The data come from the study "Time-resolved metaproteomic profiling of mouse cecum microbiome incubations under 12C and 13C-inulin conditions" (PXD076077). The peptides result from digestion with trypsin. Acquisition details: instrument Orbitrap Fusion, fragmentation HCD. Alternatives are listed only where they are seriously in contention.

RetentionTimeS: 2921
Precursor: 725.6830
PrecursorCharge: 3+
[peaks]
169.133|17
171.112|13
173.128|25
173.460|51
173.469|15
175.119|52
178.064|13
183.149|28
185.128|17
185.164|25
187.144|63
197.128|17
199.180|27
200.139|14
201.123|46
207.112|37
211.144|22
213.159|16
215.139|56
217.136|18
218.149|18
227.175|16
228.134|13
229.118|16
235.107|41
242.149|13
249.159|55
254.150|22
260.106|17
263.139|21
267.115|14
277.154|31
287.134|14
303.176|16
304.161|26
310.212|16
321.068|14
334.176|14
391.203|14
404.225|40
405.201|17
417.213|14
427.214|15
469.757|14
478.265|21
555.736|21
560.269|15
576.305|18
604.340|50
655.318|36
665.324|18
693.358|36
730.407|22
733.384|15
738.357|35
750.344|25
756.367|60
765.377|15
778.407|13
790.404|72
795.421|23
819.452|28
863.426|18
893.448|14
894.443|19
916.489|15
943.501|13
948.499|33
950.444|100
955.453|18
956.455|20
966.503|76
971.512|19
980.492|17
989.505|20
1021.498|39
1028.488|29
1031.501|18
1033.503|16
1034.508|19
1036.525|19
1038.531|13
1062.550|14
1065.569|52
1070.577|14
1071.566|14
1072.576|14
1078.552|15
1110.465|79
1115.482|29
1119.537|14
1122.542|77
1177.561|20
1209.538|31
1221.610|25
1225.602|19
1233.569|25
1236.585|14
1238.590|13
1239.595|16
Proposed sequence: AFEHGITPIVC[Carbamidomethyl]C[Carbamidomethyl]GESLTQR
Match probability: 99%
Close rivals: none close
Explained intensity: 28%
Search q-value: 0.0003
Observed mass: 2174.027 Da
Residues whose order the peaks leave open: A1-I6, S15-L16
Matched peaks:
* 1110.465 = y9
* 966.503 = b9
* 790.404 = y7
* 756.367 = b7
* 175.119 = y1
* 1065.569 = b10
* 604.340 = y5
* 404.225 = y3
* 655.318 = b6
* 738.357 = b7-H2O
* 948.499 = b9-H2O
* 1209.538 = y10
* 555.736 = y9++
* 1225.602 = b11
* 303.176 = y2
* 310.212 = internal PIV
* 427.214 = b8++
* 733.384 = y6